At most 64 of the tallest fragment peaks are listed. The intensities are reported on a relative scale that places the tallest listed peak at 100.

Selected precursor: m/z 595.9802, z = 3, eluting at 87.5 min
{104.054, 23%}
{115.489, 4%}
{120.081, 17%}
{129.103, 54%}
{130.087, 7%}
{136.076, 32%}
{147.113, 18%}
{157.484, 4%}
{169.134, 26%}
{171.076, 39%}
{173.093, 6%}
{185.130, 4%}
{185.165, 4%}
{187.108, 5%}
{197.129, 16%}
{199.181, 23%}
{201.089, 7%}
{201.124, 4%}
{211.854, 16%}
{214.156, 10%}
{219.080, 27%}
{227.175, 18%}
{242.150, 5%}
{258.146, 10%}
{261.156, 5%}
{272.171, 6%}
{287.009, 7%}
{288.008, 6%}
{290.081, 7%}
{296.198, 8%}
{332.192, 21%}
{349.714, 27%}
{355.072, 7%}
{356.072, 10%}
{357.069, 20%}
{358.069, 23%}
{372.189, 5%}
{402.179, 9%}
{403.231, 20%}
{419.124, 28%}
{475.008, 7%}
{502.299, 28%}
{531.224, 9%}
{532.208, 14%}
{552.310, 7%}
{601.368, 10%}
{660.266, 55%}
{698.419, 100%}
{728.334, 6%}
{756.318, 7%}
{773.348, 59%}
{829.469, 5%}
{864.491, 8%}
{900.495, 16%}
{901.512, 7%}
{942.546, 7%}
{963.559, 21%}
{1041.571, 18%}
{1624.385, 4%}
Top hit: [+57.0215]-ALC[+57.0215]EELLAMPVVAGQK, more likely than not, 75%
Observed mass: 1784.919 Da
Annotated peaks:
698.419: y7
773.348: b6
660.266: b5
129.103: y1-H2O
502.299: y5
419.124: C[+57.0215]EE internal
349.714: y7++
169.134: PV-CO internal
104.054: immonium M
199.181: LL-CO internal
332.192: y3
403.231: y4
227.175: LL internal
147.113: y1
197.129: PV internal
900.495: y9
532.208: LC[+57.0215]EE internal
214.156: a2
258.146: y2-NH3
601.368: y6
531.224: b4
402.179: b3
296.198: PVV internal
290.081: C[+57.0215]E internal
130.087: y1-NH3
242.150: b2
829.469: y8
185.130: LA internal

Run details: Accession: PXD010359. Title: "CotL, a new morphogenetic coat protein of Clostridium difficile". Sample source (organism): Clostridioides difficile 630. Sample details: strain: 630; material: spores; extract: total spore proteins, urea 8 M. Enzyme used for proteolysis: trypsin. Instrument: Q Exactive HF; fragmentation: HCD.